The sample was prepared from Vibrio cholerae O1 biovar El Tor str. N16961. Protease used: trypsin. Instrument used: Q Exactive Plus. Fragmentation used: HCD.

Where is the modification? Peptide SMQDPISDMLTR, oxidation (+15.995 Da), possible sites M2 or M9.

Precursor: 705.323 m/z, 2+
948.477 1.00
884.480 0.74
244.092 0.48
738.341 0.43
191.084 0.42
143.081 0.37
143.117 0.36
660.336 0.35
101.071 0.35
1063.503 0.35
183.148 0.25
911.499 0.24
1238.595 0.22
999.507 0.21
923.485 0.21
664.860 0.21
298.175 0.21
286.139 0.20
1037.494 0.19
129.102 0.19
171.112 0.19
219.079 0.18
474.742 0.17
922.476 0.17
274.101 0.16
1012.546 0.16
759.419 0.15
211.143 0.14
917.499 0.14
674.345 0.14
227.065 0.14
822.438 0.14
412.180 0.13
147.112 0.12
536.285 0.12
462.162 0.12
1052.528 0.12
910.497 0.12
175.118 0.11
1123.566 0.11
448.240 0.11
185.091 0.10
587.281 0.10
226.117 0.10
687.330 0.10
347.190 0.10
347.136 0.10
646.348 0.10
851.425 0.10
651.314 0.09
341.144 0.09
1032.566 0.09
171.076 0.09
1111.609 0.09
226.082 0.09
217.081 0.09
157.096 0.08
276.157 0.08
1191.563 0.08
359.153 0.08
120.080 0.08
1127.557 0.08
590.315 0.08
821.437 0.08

Looking at y6 at 738.341, y8 at 948.477 and y9 at 1063.503, the match is with M9, not with M2. M9 is the site: SMQDPISDM[+15.9949]LTR.

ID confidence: 0.99
Labelled peaks:
y1 175.118
y4 536.285
y5 651.314
y6 738.341
y7 851.425
y8 948.477
y8++ 474.742
y9 1063.503
y10 1191.563
b2 219.079
b3 347.136
b4 462.162
y6-CH4SO 674.345
y8-CH4SO 884.480
y9-CH4SO 999.507
y10-CH4SO 1127.557
y10-H2O++ 587.281
a2 191.084
int. PIS 298.175
int. QDP 341.144
immonium Q 101.071